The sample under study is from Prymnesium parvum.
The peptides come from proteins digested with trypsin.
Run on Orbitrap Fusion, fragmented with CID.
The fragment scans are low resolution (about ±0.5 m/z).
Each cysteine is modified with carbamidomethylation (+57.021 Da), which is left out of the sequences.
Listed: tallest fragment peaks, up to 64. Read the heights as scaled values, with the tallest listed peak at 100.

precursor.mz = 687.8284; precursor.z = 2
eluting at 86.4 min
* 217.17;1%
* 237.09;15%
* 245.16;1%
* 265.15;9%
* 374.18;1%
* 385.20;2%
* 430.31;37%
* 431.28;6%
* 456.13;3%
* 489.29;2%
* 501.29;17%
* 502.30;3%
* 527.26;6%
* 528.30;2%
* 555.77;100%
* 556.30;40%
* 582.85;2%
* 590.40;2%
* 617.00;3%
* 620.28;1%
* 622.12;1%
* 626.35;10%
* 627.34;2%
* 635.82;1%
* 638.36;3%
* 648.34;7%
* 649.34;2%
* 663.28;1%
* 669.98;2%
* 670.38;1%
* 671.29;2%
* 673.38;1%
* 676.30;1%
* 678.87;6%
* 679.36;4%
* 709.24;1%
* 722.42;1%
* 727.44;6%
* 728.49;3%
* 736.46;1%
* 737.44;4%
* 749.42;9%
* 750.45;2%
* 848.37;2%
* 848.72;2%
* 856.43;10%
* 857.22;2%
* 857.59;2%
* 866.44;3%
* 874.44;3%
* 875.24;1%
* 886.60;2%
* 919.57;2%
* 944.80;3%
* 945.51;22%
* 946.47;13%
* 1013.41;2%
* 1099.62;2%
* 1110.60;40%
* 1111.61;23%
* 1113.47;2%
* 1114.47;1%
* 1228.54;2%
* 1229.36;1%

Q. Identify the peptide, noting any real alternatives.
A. TYPFEFTNVEK, very high, 99%

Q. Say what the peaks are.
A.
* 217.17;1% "n/a"
* 237.09;15% "a2"
* 245.16;1% "n/a"
* 265.15;9% "b2"
* 374.18;1% "n/a"
* 385.20;2% "n/a"
* 430.31;37% "n/a"
* 431.28;6% "n/a"
* 456.13;3% "n/a"
* 489.29;2% "y4"
* 501.29;17% "n/a"
* 502.30;3% "n/a"
* 527.26;6% "n/a"
* 528.30;2% "n/a"
* 555.77;100% "y9^2"
* 556.30;40% "n/a"
* 582.85;2% "n/a"
* 590.40;2% "y5"
* 617.00;3% "n/a"
* 620.28;1% "n/a"
* 622.12;1% "n/a"
* 626.35;10% "n/a"
* 627.34;2% "n/a"
* 635.82;1% "n/a"
* 638.36;3% "b5"
* 648.34;7% "n/a"
* 649.34;2% "n/a"
* 663.28;1% "n/a"
* 669.98;2% "n/a"
* 670.38;1% "n/a"
* 671.29;2% "n/a"
* 673.38;1% "n/a"
* 676.30;1% "n/a"
* 678.87;6% "precursor-H2O^2"
* 679.36;4% "n/a"
* 709.24;1% "n/a"
* 722.42;1% "n/a"
* 727.44;6% "n/a"
* 728.49;3% "n/a"
* 736.46;1% "n/a"
* 737.44;4% "y6"
* 749.42;9% "n/a"
* 750.45;2% "n/a"
* 848.37;2% "y7-H2O"
* 848.72;2% "n/a"
* 856.43;10% "n/a"
* 857.22;2% "n/a"
* 857.59;2% "n/a"
* 866.44;3% "y7"
* 874.44;3% "n/a"
* 875.24;1% "n/a"
* 886.60;2% "b7"
* 919.57;2% "n/a"
* 944.80;3% "n/a"
* 945.51;22% "n/a"
* 946.47;13% "n/a"
* 1013.41;2% "n/a"
* 1099.62;2% "n/a"
* 1110.60;40% "y9"
* 1111.61;23% "y9+i"
* 1113.47;2% "n/a"
* 1114.47;1% "n/a"
* 1228.54;2% "b10"
* 1229.36;1% "b10+i"

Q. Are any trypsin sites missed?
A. No missed cleavages.